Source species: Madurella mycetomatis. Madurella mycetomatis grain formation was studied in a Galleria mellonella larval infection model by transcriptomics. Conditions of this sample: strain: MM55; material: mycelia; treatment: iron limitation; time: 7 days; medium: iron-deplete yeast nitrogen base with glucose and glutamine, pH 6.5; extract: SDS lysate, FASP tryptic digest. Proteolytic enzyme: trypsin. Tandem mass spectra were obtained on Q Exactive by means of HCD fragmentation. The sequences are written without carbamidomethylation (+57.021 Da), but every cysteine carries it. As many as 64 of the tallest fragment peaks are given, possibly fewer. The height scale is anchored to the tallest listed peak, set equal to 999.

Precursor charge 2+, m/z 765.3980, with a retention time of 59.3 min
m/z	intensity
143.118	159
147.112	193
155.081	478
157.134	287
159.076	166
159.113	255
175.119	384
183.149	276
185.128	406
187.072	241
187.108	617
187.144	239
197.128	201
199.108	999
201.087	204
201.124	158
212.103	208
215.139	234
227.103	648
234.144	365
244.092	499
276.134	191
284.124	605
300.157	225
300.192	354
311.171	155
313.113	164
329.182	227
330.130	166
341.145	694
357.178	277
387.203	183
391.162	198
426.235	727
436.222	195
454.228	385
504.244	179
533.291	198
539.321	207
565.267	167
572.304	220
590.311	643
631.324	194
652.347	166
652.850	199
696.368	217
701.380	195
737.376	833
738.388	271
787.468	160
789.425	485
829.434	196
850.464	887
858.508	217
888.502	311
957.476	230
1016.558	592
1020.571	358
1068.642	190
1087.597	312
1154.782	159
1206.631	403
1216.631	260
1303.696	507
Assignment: PEPGEGILFGGELSK
P(correct): 0.99
Close rivals: none found
Modified residues: none; Monoisotopic mass: 1528.7773 Da; Intensity explained: 45%; Cleavages seen: 9 of 14; From protein: Carbamoyl phosphate synthase arginine-specific large chain, mitochondrial (MMYC01_200506, A0A175WGX2); Cleavage: one end was not made by the enzyme; Residues whose order the peaks leave open: P1-E2, G4-E5, G6-I7, G11-L13
Fragment matches: 147.112 (y1), 199.108 (a2), 227.103 (b2), 234.144 (y2), 244.092 (internal GEG), 284.124 (internal EPG), 300.157 (internal EGI), 341.145 (internal PGEG), 357.178 (internal GEGI), 391.162 (internal FGGE), 454.228 (internal PGEGI), 533.291 (y5), 572.304 (y6-H2O), 590.311 (y6), 652.347 (y13++), 652.850 (y13++ iso1), 737.376 (y7), 850.464 (y8), 1020.571 (y10), 1206.631 (y12), 1303.696 (y13)